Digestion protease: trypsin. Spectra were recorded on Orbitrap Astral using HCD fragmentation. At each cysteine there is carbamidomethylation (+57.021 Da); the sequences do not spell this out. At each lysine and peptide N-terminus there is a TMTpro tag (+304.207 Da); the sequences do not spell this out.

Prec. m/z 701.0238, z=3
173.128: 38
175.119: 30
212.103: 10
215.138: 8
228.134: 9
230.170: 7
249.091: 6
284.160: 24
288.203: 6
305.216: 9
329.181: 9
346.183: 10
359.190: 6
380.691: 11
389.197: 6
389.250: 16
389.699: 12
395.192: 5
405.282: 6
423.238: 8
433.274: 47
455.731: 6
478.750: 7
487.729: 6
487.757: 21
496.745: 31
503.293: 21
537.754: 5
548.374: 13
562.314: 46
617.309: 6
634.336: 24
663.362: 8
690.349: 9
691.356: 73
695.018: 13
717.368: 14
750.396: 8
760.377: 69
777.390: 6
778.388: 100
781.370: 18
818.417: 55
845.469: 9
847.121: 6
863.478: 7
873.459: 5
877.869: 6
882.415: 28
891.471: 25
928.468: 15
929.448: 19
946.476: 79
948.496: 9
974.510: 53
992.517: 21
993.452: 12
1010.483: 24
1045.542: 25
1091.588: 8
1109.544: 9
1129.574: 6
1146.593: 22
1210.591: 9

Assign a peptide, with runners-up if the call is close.
QEESITVQTM(ox)MNTLR (confidence 0.98)

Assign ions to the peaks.
y1 at 175.119; int. IT at 215.138; int. VQ at 228.134; int. TM(ox) at 249.091; y2 at 288.203; whole tag at 305.216; int. TVQ at 329.181; y3 at 389.250; b1 at 433.274; y4 at 503.293; b2 at 562.314; y5-NH3 at 617.309; y5 at 634.336; a3 at 663.362; b3 at 691.356; parent-H2O(3+) at 695.018; y6-CH4SO at 717.368; a4 at 750.396; b4-H2O at 760.377; b4 at 778.388; y6 at 781.370; y7-CH4SO at 818.417; a5 at 863.478; b5-H2O at 873.459; y7 at 882.415; b5 at 891.471; y8-CH4SO at 946.476; b6-H2O at 974.510; b6 at 992.517; y8-NH3 at 993.452; y8 at 1010.483; y9-CH4SO at 1045.542; b7 at 1091.588; y9 at 1109.544; y10-CH4SO at 1146.593; y10 at 1210.591

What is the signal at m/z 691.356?
The ion observed at m/z 691.356 is b3. It represents the first 3 residues (QEE), charge 1+.

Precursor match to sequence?
By calculation the m/z is 701.0245, which means an error of -1.0 ppm.